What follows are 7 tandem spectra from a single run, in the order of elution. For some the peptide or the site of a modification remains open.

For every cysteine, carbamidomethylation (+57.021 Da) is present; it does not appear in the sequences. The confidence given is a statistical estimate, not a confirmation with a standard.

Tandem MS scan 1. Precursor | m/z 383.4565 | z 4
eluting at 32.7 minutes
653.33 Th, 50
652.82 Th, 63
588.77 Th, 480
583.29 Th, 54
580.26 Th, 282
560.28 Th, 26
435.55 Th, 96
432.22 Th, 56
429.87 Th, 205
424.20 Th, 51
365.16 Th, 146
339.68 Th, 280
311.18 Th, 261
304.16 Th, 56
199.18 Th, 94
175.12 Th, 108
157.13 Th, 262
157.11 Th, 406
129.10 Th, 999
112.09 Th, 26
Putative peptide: LIKGGDKMQQQER
Certainty: tentative, 50%
Other candidates: LLKGGDKMQQQER [tentative, 50%]
Annotation (best match): [(588.77, "y10++"), (157.11, "y1-H2O"), (580.26, "y10-NH3++"), (175.12, "y1"), (435.55, "y11+++"), (199.18, "a2"), (652.82, "y11++"), (432.22, "y3"), (304.16, "y2"), (112.09, "immonium R-NH3"), (560.28, "y4")]

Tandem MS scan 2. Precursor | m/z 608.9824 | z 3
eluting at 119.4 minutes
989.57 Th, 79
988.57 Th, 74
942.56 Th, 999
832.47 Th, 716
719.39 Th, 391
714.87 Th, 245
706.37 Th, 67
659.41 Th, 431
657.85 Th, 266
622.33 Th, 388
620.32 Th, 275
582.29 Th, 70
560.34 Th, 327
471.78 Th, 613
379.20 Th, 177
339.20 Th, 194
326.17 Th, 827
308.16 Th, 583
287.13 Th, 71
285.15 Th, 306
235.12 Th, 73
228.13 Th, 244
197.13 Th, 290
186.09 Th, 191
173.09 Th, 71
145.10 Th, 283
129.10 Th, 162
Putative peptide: (pyro)-QITANAGDEPSVVADKVK
Certainty: fairly confident, 90%
Other candidates: none found
Theoretical neutral mass: 1823.9265 Da | Bond coverage: 7 of 17 | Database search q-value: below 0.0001 | Protein's organism: Pseudomonas putida | Order not fixed by the main ion series: Q1-T3, G7-E9, P10-V12, A14-K18
Annotation: [(942.56, "y9"), (326.17, "b3"), (471.78, "y9++"), (308.16, "b3-H2O"), (659.41, "y6"), (622.33, "y12++"), (560.34, "y5"), (197.13, "a2"), (145.10, "int TA-CO"), (657.85, "y13++"), (714.87, "y14++"), (186.09, "int AN"), (379.20, "b4-H2O"), (129.10, "y1-H2O"), (287.13, "int TAN"), (173.09, "int TA"), (582.29, "b6")]

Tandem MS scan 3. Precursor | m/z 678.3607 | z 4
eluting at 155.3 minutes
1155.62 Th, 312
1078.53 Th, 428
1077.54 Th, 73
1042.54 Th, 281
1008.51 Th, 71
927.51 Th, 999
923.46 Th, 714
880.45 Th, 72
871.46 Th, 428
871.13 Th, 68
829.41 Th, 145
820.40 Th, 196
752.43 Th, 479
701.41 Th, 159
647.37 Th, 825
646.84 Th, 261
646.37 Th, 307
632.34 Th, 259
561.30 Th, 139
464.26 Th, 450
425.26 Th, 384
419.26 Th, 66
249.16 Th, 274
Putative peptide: VPKEQLGISTTTYHLDPEYLHIR
Certainty: confident, 99%
Other candidates: none found
Theoretical neutral mass: 2709.4126 Da | Bond coverage: 11 of 22 | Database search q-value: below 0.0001 | Protein's organism: Pseudomonas putida | Order not fixed by the main ion series: P2-L6, S9-T10, T11-Y13, P17-E18, Y19-L20, H21-R23
Annotation: [(927.51, "y7"), (923.46, "y15++"), (752.43, "b7"), (464.26, "y7++"), (1078.53, "b19-NH3++"), (425.26, "y3"), (1155.62, "y9"), (1042.54, "y8"), (646.84, "y10++"), (701.41, "y5"), (829.41, "y13++"), (1008.51, "y17++"), (871.13, "y22+++")]

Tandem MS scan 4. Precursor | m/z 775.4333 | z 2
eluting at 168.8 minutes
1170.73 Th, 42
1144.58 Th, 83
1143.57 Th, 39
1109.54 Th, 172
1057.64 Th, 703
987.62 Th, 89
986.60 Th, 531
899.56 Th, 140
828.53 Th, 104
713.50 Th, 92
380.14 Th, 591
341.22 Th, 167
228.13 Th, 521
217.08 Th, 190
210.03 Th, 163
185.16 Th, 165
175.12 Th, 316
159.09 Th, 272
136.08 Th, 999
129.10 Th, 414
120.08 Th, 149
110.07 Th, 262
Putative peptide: TDYLASADLALLKR
Certainty: confident, 99%
Other candidates: none found
Theoretical neutral mass: 1548.8512 Da | Bond coverage: 8 of 13 | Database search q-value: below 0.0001 | Protein's organism: Pseudomonas putida | Order not fixed by the main ion series: T1-D2, L9-K13
Annotation: [(136.08, "immonium Y"), (1057.64, "y10"), (380.14, "b3"), (986.60, "y9"), (175.12, "y1"), (217.08, "b2"), (899.56, "y8"), (828.53, "y7"), (713.50, "y6"), (1170.73, "y11")]

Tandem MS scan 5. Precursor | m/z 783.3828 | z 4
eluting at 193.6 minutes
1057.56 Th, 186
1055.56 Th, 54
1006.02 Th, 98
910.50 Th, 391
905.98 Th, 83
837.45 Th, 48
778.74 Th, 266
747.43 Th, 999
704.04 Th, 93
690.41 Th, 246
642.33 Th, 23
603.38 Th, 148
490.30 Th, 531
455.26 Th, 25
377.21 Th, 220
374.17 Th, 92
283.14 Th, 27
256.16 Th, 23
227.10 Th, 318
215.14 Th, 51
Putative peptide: ALAQAGLDYYNHNLDTSPEFYGSIITTR
Certainty: fairly confident, 90%
Other candidates: none found
Theoretical neutral mass: 3129.5043 Da | Bond coverage: 10 of 27 | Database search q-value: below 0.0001 | Protein's organism: Pseudomonas putida | Order not fixed by the main ion series: A1-A3, Q4-A5, G6-S17, P18-E19, T26-R28
Annotation: [(747.43, "y7"), (490.30, "y4"), (910.50, "y8"), (227.10, "int PE"), (690.41, "y6"), (377.21, "y3"), (1057.56, "y9"), (603.38, "y5"), (374.17, "int PEF"), (215.14, "int IT"), (455.26, "b5"), (256.16, "b3"), (642.33, "y11++")]

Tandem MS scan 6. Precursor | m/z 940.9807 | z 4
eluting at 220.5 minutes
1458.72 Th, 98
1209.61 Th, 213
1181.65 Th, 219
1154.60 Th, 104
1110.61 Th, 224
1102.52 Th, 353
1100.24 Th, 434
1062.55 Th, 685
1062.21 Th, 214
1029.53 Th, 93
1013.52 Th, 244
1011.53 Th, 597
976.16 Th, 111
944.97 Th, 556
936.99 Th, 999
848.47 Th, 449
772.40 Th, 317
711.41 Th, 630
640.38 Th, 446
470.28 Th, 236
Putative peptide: AGTAYLFLANHRDIVMDPAFVNYAVYHAGLPTPR
Certainty: fairly confident, 90%
Other candidates: none found
Theoretical neutral mass: 3759.8984 Da | Bond coverage: 11 of 33 | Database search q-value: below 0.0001 | Protein's organism: Pseudomonas putida | Order not fixed by the main ion series: A1-L6, F7-I14, V15-D17, P18-V21, N22-Y23, G29-L30, P31-R34
Annotation: [(936.99, "y17++"), (1062.55, "y28+++ iso1"), (711.41, "y7"), (1011.53, "y9"), (944.97, "b17++"), (848.47, "y8"), (640.38, "y6"), (772.40, "b14++"), (470.28, "y4"), (1110.61, "y10"), (1181.65, "y11"), (1062.21, "y28+++"), (1458.72, "y13")]

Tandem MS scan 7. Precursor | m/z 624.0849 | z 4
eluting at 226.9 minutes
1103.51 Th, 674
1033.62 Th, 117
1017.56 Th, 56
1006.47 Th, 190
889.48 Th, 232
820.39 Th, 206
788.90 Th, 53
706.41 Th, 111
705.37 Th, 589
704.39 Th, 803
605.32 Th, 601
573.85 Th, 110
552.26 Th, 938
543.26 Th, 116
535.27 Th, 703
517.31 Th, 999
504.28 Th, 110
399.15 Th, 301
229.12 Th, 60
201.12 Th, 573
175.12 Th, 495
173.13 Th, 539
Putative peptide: HKVELVVLDLMLPGEDGLSLCR
Certainty: fairly confident, 90%
Other candidates: none found
Theoretical neutral mass: 2492.3131 Da | Bond coverage: 9 of 21 | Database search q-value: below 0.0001 | Protein's organism: Pseudomonas putida | Order not fixed by the main ion series: H1-V6, V7-D9, M11-L12, G14-E15, G17-L18, S19-C21
Annotation: [(517.31, "b9++"), (552.26, "y10++"), (535.27, "y4"), (1103.51, "y10"), (705.37, "y6"), (201.12, "int LS"), (173.13, "int LS-CO"), (175.12, "y1"), (399.15, "int PGED"), (820.39, "y7"), (1006.47, "y9"), (1033.62, "b9"), (543.26, "y10-H2O++"), (706.41, "b6"), (573.85, "b10++"), (229.12, "int VE")]

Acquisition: Material from Pseudomonas putida KT2440 was analysed. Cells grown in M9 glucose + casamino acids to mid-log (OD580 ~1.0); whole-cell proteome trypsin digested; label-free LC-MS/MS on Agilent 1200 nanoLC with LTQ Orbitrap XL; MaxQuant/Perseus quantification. Sample details: strain: PaW85 (KT2440 isogenic); material: whole cells; genotype: wild type; medium: M9 glucose + casamino acids; time: mid-log phase. The digestion used trypsin. Which instrument? LTQ Orbitrap XL.